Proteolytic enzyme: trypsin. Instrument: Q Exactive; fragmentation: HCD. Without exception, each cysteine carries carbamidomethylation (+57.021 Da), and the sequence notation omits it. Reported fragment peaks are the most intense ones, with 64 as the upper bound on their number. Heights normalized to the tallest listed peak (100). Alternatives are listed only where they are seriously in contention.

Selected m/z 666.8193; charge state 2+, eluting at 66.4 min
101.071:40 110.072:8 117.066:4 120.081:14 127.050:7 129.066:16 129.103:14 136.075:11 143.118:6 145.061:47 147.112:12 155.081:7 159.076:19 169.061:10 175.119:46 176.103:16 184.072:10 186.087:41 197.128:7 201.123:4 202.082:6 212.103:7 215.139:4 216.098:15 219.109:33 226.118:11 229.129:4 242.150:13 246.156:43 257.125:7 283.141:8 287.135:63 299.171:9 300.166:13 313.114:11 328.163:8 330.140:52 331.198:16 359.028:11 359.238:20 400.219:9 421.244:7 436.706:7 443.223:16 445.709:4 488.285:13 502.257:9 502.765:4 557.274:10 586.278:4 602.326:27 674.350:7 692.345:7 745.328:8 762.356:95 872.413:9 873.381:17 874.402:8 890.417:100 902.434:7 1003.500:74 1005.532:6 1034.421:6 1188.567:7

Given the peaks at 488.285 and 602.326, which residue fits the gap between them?
The distance between the peaks is 114.041, which fits the residue mass of asparagine (N), 114.043.

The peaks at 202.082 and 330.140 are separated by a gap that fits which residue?
A difference of 128.058 is observed; it matches glutamine (Q), residue mass 128.059.

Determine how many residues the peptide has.
Residue count: 11.

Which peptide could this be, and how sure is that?
[+43.0058]-TGQLQCNEIAR
Est. probability: 0.90

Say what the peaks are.
890.417 y7, 762.356 y6, 1003.500 y8, 330.140 b3, 145.061 b1, 175.119 y1, 246.156 y2, 186.087 internal-GQ, 101.071 Q immonium, 602.326 y5, 359.238 y3, 873.381 y7-17, 443.223 b4, 242.150 internal-QL, 488.285 y4, 313.114 b3-17, 184.072 b2-18, 557.274 y9-18^2+, 872.413 y7-18, 299.171 internal-GQL, 502.257 y8^2+, 745.328 y6-17, 1188.567 y10, 436.706 y7-18^2+, 202.082 b2, 445.709 y7^2+, 586.278 y10-17^2+, 117.066 a1, 229.129 y2-17

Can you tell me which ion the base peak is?
For m/z 890.417, the assignment is y7: the last 7 residues (QCNEIAR), charge 1+.

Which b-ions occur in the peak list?
b1, b2, b3 and b4.